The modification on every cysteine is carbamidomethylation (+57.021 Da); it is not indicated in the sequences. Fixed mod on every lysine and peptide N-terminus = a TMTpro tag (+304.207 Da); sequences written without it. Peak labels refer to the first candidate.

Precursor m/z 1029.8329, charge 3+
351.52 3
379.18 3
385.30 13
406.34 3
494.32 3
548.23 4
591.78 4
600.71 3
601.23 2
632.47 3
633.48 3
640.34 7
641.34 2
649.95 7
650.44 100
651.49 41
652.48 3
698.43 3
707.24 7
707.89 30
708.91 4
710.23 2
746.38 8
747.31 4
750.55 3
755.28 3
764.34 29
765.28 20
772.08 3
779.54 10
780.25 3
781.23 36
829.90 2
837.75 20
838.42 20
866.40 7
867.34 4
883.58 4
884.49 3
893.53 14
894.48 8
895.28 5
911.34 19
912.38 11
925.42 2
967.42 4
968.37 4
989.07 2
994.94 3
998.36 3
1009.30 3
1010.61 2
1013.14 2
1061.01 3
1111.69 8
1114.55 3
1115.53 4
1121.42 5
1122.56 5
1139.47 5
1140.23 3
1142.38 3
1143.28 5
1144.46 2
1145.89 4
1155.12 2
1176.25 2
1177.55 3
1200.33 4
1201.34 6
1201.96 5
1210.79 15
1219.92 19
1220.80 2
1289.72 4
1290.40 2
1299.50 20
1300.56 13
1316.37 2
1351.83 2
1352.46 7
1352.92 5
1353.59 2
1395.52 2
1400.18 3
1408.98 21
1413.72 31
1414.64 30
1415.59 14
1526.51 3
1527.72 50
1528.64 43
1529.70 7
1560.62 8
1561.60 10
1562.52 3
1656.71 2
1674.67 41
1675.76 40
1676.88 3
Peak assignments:
y3+: 385.30
b1+: 406.34
b3+: 640.34
b3+ 13C: 641.34
y6+: 650.44
y6+ 13C: 651.49
b11++: 764.34
y7+: 779.54
y14++: 781.23
y15++ or b12++: 837.75
b5+: 883.58
b5+ 13C: 884.49
b16++: 1061.01
y10+: 1114.55
b18++: 1155.12
b19-H2O++: 1210.79
b19++: 1219.92
b9+: 1299.50
b9+ 13C: 1300.56
b23++: 1408.98
y13+: 1413.72
b11+: 1527.72
b11+ 13C: 1528.64
b12+: 1674.67
b12+ 13C: 1675.76
Best candidate: TSFDQDSDVDIFPSDFTSEPPALPR
Probability: 99%
Formula: C131[13C]7H204N30[15N]2O48
Error: +2.8 ppm
Intensity explained: 58%
Bond coverage: 12 of 24
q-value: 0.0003
Protein: DNA topoisomerase 2-beta (Top2b, Q64511)
Protein positions: 1562-1586
Species: Mus musculus
Neutral mass: 3086.477 Da

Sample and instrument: Sample: Mus musculus. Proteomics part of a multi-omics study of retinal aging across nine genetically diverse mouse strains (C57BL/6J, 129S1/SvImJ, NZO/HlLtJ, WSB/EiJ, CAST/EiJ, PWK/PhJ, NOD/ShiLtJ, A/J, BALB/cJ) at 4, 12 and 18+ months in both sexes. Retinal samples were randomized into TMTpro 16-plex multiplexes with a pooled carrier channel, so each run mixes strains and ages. Recorded for this sample: material: retina; mixed conditions: nine mouse strains at 4, 12 and 18 months, both sexes, plus pooled carrier channel. Protein cleavage by trypsin. MS instrument: Orbitrap Eclipse | fragmentation: CID. Expect fragment mass errors of up to 0.5 m/z.